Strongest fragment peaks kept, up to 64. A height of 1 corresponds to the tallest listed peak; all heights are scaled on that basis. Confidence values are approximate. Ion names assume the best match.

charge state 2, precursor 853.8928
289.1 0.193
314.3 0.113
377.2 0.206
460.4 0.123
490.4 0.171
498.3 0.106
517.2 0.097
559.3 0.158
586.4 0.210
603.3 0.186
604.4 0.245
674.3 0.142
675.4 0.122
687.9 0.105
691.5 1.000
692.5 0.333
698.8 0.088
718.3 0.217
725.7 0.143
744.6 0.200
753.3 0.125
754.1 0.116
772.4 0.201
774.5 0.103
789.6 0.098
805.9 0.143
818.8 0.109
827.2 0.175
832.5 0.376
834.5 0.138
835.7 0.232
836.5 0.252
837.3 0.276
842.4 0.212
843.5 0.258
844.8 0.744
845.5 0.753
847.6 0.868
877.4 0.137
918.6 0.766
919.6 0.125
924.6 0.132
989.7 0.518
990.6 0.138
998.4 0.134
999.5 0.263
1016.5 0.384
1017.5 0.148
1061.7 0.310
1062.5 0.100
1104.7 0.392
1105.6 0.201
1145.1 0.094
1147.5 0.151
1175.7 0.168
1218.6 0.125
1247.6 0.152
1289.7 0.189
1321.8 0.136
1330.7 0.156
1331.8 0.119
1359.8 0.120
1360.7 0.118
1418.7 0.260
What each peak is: 377.2 = y3, 490.4 = y4, 604.4 = y5, 691.5 = y6, 847.6 = y8, 918.6 = y9, 989.7 = y10, 1104.7 = y11, 1175.7 = y12, 1289.7 = y13, 1418.7 = y14, 289.1 = b2, 603.3 = b5, 718.3 = b6, 1016.5 = b10, 1330.7 = b13, 842.4 = b8-H2O, 998.4 = b10-H2O, 999.5 = b10-NH3, 586.4 = b5-NH3 or y5-H2O, 772.4 = b7-NH3 or y7-H2O, 844.8 = prec-H2O++, 692.5 = y6 13C, 919.6 = y9 13C, 990.6 = y10 13C, 1017.5 = b10 13C, 1105.6 = y11 13C, 1331.8 = b13 13C
Putative IDs:
1. C[Carbamidomethyl]QENADAAGVSNLTTR (99%)
Calculated mass: 1705.7690 Da; Explained intensity: 59%; Backbone bonds with an ion: 11 of 15; Protein: Methyltransferase domain-containing protein (B2M23_06905, A0AAC9QTH9); Location: 98-113; Protein's organism: Eubacterium limosum; Observed mass: 1705.771 Da; Order not fixed by the main ion series: C1-Q2, G9-V10, T14-R16

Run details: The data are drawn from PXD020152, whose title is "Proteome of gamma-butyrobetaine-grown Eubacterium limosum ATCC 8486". Taxon: Eubacterium limosum. Recorded for this sample: strain: ATCC 8486; genome: CP019962.1; material: cells; treatment: gamma-butyrobetaine as growth substrate; dose: 50 mM; medium: defined anaerobic low salt medium. Peptides were produced with trypsin as the protease. Source instrument: Orbitrap Fusion. Fragments were measured at unit resolution, so match them within 0.5 m/z.